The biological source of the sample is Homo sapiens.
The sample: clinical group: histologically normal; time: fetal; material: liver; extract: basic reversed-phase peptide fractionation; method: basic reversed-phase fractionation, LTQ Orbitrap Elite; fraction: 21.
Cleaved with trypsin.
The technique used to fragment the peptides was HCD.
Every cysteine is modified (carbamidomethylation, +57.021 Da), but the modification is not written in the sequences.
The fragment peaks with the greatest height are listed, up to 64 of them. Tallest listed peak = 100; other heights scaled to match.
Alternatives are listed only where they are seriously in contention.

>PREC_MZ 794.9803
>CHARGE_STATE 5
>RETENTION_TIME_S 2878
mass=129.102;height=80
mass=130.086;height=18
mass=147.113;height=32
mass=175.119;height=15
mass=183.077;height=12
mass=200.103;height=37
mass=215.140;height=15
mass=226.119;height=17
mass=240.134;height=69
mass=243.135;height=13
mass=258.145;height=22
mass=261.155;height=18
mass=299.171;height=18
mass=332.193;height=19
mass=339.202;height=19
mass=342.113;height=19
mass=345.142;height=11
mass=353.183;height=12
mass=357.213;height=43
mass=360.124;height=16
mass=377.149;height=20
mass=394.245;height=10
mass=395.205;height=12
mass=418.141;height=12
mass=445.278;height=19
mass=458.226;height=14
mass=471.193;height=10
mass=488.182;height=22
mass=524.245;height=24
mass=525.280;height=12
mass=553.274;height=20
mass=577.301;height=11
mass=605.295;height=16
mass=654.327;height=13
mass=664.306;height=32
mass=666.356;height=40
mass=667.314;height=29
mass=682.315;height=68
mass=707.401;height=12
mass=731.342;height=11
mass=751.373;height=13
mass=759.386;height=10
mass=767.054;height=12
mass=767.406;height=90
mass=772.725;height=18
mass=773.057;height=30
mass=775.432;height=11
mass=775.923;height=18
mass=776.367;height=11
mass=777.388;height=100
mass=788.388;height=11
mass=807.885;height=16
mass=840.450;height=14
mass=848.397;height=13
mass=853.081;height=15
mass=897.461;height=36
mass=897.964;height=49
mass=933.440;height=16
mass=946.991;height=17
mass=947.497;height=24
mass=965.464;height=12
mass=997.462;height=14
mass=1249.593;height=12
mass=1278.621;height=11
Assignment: EKVAQLEAQCQEPCKDTVQIHDITGKDCQDIANK as its M+1 isotope
How sure: medium, 80%
Next best: none
Measured neutral mass: 3969.865 Da (M+1 peak)
Marked peaks:
129.102  y1-H2O
130.086  y1-NH3
147.113  y1
240.134  b2-H2O
258.145  b2
261.155  y2
299.171  VAQ internal
332.193  y3
339.202  b3-H2O
357.213  b3
418.141  CQE internal
445.278  y4
767.054  y20+++
807.885  y14++
848.397  y7
1249.593  y11
1278.621  y22++